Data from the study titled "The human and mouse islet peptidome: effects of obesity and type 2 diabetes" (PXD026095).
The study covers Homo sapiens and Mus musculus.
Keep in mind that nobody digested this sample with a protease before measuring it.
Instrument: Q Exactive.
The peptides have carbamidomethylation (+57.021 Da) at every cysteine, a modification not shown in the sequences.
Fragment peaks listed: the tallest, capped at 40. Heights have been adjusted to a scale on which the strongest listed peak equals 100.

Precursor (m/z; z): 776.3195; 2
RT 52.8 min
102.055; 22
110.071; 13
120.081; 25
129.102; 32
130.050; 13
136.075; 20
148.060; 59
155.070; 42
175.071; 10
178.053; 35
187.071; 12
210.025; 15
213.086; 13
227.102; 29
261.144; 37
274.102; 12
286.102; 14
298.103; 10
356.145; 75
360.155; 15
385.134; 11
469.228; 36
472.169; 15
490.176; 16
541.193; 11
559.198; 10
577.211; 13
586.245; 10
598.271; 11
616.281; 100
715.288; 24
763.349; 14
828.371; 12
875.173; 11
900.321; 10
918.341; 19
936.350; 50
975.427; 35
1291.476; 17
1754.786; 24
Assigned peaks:
y1 +E	148.060
y2 +L	261.144
y5 +PEE	616.281
y6 +F	763.349
y8 +PD	975.427
b2 +SS	175.071
b5 +EGE	490.176
b6 +S	577.211
b9 +PDF	936.350
y1-H2O	130.050
y5-H2O	598.271
b3-H2O	286.102
b5-H2O	472.169
b6-H2O	559.198
b9-H2O	918.341
int(EG)	187.071
int(PD)	213.086
int(PE)	227.102
int(SEG)	274.102
int(PEE)	356.145
int(PDF)	360.155
int(PEEL)	469.228
int(PDFPE)	586.245
int(PDFPEE)	715.288
imm E	102.055
imm F	120.081
Best hit: SSEGESPDFPEELE (confidence 0.99)
Mods: none
Formula: C65H94N14O30
Monoisotopic mass: 1550.6260 Da
Error: -1.0 ppm
Bonds covered: 7 of 13
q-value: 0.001
Source protein: VIP peptides (VIP, P01282)
Residues: 156-169
Protein's organism: Homo sapiens
Observed mass: 1550.624 Da